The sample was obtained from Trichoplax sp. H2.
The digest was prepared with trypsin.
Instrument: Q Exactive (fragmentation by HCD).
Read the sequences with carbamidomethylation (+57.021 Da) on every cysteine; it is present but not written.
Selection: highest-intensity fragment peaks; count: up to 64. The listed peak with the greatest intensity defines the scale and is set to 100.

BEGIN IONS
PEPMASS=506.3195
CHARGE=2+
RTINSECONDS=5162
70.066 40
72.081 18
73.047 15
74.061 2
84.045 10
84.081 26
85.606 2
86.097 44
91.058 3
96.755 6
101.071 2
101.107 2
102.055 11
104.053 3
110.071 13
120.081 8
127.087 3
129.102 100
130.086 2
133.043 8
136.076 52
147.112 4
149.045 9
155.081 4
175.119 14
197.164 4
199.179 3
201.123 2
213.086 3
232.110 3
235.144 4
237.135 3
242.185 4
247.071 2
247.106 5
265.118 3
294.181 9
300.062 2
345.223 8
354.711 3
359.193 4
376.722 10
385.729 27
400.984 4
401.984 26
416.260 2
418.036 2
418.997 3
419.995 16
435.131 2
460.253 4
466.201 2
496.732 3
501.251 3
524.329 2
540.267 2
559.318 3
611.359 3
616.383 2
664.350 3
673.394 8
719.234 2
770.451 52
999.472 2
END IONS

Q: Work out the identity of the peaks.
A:
mz,ion
70.066,Imm-P
72.081,Imm-V
74.061,Imm-T
84.081,Imm-K-NH3
86.097,Imm-L/I
101.107,a1
175.119,y1
242.185,b2
345.223,y3
376.722,y8-H2O 2+
385.729,y8 2+
416.260,y4
616.383,y6
673.394,y7
770.451,y8

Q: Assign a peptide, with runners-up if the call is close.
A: KIPGTVAIGR
Posterior probability: 99%